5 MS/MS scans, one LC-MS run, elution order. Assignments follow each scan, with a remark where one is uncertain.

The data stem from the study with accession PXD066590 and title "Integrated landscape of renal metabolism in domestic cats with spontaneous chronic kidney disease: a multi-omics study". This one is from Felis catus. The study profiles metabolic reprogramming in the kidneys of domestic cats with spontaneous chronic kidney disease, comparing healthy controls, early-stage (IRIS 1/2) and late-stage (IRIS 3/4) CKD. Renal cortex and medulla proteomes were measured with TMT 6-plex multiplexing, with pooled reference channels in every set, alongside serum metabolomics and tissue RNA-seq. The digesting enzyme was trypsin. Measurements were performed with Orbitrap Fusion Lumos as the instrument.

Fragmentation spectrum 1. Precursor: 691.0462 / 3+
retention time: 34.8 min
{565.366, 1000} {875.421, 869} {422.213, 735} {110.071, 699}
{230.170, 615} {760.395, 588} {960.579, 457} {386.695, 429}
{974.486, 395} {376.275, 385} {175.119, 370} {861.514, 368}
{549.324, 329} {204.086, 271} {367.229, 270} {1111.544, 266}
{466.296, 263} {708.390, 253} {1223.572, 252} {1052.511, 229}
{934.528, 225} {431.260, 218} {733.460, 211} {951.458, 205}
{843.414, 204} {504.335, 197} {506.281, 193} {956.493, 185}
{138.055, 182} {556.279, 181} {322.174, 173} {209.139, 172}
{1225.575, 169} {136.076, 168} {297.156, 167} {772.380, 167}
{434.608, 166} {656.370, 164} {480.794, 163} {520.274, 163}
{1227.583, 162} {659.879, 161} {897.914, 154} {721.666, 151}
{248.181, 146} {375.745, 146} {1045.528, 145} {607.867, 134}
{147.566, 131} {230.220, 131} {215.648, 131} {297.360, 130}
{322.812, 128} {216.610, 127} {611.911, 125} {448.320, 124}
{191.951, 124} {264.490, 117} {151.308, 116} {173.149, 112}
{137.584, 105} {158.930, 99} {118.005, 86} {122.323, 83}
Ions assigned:
imm H: 110.071
y1: 175.119
cleaved tag: 230.170
PAQ internal: 297.156
b1: 367.229
b6²⁺: 431.260
b2: 466.296
b7²⁺: 480.794
b8²⁺: 549.324
y11²⁺: 556.279
b3: 565.366
b10²⁺: 656.370
b5: 733.460
y8: 760.395
b6: 861.514
y9: 875.421
b7: 960.579
y10: 974.486
y11: 1111.544
Candidate peptides: {"[+229.1629]-HVVPAQVHVN[+0.9840]GGALASER": 0.90}

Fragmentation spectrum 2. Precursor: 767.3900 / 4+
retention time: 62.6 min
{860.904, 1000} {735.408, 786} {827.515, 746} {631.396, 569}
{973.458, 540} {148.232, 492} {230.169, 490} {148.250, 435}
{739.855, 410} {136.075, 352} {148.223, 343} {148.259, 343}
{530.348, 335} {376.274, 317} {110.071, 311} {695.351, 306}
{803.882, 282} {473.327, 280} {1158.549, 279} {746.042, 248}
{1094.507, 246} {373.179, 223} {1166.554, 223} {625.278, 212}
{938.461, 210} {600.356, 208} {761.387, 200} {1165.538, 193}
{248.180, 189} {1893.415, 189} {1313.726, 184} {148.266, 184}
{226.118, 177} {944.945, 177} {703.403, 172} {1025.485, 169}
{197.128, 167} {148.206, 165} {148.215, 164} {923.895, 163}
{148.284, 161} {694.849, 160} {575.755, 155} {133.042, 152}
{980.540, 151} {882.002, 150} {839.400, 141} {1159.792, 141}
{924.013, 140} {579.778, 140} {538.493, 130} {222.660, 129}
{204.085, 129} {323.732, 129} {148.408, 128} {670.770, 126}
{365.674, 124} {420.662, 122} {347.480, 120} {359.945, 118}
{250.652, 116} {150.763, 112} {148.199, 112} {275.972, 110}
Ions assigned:
imm Y: 136.075
PAG internal: 226.118
cleaved tag: 230.169
y1: 376.274
y2: 473.327
y3: 530.348
y4: 631.396
b12²⁺: 739.855
b13²⁺: 803.882
y6: 827.515
b14²⁺: 860.904
b16²⁺: 944.945
b17²⁺: 973.458
Candidate peptides: {"[+229.1629]-REQGYTPSGTGN[+0.9840]QNPAGMYPVTGPK[+229.1629]": 0.75, "[+229.1629]-REQ[+0.9840]GYTPSGTGNQNPAGMYPVTGPK[+229.1629]": 0.10, "something else": 0.15}

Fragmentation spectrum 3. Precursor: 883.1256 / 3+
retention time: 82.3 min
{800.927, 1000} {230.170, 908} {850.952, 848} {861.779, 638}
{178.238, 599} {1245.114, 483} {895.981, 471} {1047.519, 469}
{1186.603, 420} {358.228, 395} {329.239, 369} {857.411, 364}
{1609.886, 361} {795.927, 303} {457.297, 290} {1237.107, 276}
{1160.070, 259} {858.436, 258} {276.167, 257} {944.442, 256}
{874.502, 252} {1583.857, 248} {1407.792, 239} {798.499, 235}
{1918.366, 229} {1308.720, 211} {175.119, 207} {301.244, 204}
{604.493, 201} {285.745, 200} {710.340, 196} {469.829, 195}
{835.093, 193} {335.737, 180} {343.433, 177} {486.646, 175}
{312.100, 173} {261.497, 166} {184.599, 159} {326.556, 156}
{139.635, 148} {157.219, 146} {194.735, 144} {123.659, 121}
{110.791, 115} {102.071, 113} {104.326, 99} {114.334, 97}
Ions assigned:
y1: 175.119
cleaved tag: 230.170
y2: 276.167
a1: 301.244
b1: 329.239
b10²⁺: 795.927
y14²⁺: 800.927
y9: 857.411
y15²⁺: 858.436
b12²⁺: 895.981
y10: 944.442
b7: 1047.519
y20²⁺: 1160.070
Candidate peptides: {"[+229.1629]-VITEEMN[+0.9840]GK[+229.1629]ELSPGSGPGETR": 0.90}

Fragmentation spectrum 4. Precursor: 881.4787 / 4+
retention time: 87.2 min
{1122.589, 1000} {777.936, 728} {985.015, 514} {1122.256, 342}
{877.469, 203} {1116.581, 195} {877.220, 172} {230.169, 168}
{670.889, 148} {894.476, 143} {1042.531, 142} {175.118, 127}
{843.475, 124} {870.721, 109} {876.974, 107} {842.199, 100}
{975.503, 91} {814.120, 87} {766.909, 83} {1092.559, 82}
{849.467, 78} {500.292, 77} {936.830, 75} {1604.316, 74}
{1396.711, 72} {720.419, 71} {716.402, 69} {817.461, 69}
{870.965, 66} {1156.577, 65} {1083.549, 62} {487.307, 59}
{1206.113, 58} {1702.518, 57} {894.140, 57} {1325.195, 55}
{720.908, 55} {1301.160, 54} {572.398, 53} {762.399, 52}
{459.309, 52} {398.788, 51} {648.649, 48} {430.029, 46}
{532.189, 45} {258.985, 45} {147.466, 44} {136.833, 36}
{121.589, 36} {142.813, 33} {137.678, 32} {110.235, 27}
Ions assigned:
y1: 175.118
cleaved tag: 230.169
a3: 459.309
b3: 487.307
b8²⁺: 500.292
b11²⁺: 670.889
y6: 716.402
b12²⁺: 720.419
y10²⁺: 720.908
b13²⁺: 777.936
b19³⁺: 814.120
b7: 843.475
b15²⁺: 870.965
prec-H2O⁴⁺: 876.974
prec-NH3⁴⁺: 877.220
prec-NH3⁴⁺+i: 877.469
y21³⁺: 894.140
y21³⁺+i: 894.476
y15²⁺: 985.015
y16²⁺: 1042.531
y9: 1083.549
y18²⁺: 1156.577
y19²⁺: 1206.113
Candidate peptides: {"[+229.1629]-SGLLAGDRLVEVN[+0.9840]GENVEK[+229.1629]ETHQQVVSR": 0.90}

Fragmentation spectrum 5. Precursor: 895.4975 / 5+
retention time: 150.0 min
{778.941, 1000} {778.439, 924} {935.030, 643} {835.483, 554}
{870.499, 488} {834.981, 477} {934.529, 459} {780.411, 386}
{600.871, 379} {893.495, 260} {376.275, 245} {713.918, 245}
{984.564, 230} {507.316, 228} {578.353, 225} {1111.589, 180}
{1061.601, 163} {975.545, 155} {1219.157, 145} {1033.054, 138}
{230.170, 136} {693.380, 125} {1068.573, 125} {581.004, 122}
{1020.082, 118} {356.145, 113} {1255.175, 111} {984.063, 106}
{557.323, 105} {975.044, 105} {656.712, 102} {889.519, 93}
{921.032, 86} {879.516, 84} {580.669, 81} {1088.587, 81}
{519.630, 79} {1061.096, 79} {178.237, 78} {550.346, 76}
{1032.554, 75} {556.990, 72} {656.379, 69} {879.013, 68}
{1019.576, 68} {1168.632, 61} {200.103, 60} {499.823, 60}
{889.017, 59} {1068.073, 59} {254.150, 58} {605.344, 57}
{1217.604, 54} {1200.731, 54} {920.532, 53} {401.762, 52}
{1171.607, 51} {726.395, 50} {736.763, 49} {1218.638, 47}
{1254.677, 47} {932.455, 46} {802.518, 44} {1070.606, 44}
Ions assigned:
AQ internal: 200.103
cleaved tag: 230.170
PEE internal: 356.145
y1: 376.275
b3²⁺: 401.762
b5²⁺: 499.823
y2: 507.316
b6²⁺: 550.346
y3: 578.353
b7²⁺: 600.871
y4: 693.380
b9²⁺: 713.918
b10²⁺: 778.439
b10²⁺+i: 778.941
y5: 780.411
b3: 802.518
b11²⁺: 834.981
b11²⁺+i: 835.483
b12²⁺: 870.499
y12²⁺: 889.017
y12²⁺+i: 889.519
y6: 893.495
b13²⁺: 934.529
b13²⁺+i: 935.030
y14²⁺: 975.044
b14-NH3²⁺: 975.545
b14²⁺: 984.063
b14²⁺+i: 984.564
b15²⁺: 1019.576
b15²⁺+i: 1020.082
y15²⁺: 1032.554
y15²⁺+i: 1033.054
b16-H2O²⁺: 1061.096
b16-NH3²⁺: 1061.601
y16²⁺: 1068.073
y16²⁺+i: 1068.573
y17²⁺: 1111.589
b7: 1200.731
b20-NH3²⁺: 1254.677
b20-NH3²⁺+i: 1255.175
Candidate peptides: {"[+229.1629]-QSK[+229.1629]PVTTPEEIAQVATISAN[+0.9840]GDK[+229.1629]EIGNIISDAMK[+229.1629]": 0.90, "[+229.1629]-QSK[+229.1629]PVTTPEEIAQVATISANGDK[+229.1629]EIGN[+0.9840]IISDAMK[+229.1629]": 0.05}